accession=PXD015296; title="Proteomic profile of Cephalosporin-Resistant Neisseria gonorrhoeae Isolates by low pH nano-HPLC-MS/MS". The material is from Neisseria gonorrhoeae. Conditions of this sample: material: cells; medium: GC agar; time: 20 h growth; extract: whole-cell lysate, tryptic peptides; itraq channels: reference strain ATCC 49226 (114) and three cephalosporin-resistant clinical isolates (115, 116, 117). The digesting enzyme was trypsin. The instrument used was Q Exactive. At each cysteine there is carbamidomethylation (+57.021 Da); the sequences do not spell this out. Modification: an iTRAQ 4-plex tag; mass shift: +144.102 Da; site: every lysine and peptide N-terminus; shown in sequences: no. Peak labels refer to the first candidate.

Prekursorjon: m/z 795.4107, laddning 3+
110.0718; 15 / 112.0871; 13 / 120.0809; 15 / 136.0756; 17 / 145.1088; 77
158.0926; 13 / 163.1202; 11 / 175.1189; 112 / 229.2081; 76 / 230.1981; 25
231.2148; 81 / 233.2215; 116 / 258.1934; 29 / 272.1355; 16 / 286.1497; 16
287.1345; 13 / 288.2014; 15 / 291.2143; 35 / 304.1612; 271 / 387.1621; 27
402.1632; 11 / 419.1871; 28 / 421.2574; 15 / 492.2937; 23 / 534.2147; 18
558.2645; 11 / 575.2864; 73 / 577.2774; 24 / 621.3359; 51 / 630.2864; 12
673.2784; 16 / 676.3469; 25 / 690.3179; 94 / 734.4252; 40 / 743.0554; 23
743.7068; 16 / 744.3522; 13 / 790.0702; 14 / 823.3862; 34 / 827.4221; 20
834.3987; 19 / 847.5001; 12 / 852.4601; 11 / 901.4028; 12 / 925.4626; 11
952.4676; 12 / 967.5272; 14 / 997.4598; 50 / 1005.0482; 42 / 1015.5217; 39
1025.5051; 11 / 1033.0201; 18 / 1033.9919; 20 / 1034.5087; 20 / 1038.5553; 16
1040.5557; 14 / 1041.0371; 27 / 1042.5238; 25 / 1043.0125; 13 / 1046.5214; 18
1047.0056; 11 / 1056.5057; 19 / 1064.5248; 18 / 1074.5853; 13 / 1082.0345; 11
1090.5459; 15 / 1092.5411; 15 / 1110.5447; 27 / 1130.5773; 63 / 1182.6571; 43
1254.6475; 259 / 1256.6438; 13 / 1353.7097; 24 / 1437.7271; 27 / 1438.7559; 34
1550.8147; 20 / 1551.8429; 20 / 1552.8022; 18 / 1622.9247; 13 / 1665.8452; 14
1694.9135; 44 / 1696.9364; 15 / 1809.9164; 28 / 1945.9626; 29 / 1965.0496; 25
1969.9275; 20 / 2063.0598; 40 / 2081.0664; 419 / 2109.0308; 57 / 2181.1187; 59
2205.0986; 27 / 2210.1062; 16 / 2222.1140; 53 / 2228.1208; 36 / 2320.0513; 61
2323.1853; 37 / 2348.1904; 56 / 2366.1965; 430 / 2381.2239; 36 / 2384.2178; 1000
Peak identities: 175.12 -> y1 +R | 304.16 -> y2 +E | 419.19 -> y3 +D | 575.29 -> y4 +R | 690.32 -> y5 +D | 1130.58 -> y9 | 258.19 -> b1 +I | 421.26 -> b2 +Y | 492.29 -> b3 +A | 621.34 -> b4 +E | 734.43 -> b5 +L | 847.50 -> b6 +L | 1254.65 -> b11 | 1353.71 -> b12 +V | 1694.91 -> b15 +LLD | 1809.92 -> b16 +D | 2081.07 -> b18 +RD | 1041.04 -> b18(2+) | 2210.11 -> b19 +E | 158.09 -> y1-NH3 | 286.15 -> y2-H2O | 287.13 -> y2-NH3 | 402.16 -> y3-NH3 | 558.26 -> y4-NH3 | 901.40 -> y7-NH3 | 1945.96 -> y18-H2O | 2109.03 -> y19-H2O | 2063.06 -> b18-H2O | 230.20 -> a1 | 2384.22 -> precursor | 387.16 -> internal DDR | 112.09 -> immonium R-NH3 | 136.08 -> immonium Y | 145.11 -> intact tag
ID: IYAELLAAGADVLLDDRDER, carrying a sodium ion in place of a proton (+21.982 Da) at an undetermined site
How sure: 90%
Taxon: Neisseria gonorrhoeae